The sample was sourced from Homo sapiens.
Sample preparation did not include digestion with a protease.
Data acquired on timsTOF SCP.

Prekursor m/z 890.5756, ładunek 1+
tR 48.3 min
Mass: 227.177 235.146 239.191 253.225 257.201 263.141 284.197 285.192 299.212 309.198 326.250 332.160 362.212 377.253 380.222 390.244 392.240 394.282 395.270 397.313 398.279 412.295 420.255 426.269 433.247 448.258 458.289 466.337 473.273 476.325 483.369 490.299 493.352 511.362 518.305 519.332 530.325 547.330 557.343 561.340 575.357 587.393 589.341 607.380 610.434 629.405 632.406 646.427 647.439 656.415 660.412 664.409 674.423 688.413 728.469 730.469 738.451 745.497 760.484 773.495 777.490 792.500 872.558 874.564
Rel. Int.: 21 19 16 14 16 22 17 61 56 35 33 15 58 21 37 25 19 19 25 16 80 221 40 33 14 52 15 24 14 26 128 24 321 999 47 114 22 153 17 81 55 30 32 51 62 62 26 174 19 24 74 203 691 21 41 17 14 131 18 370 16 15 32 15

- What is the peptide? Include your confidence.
  LLGKVYVV - high, 99%

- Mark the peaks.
  b2 = 227.177; VY-CO internal = 235.146; VY internal = 263.141; b3 = 284.197; GKV internal = 285.192; LGK internal = 299.212; y3-H2O = 362.212; y3 = 380.222; b4-H2O = 394.282; b4-NH3 = 395.270; LGKV internal = 398.279; b4 = 412.295; GKVY internal = 448.258; a5 = 483.369; KVYV internal = 490.299; b5-H2O = 493.352; b5 = 511.362; y5 = 607.380; a6 = 646.427; a6 iso1 = 647.439; b6-H2O = 656.415; y6 = 664.409; b6 = 674.423; a7 = 745.497; b7 = 773.495; y7 = 777.490; precursor-H2O = 872.558

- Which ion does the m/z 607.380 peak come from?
  mz=607.380; ion=y5; description=the last 5 residues (KVYVV), charge 1+

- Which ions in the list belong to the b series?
  b2, b3, b4, b5, b6 and b7.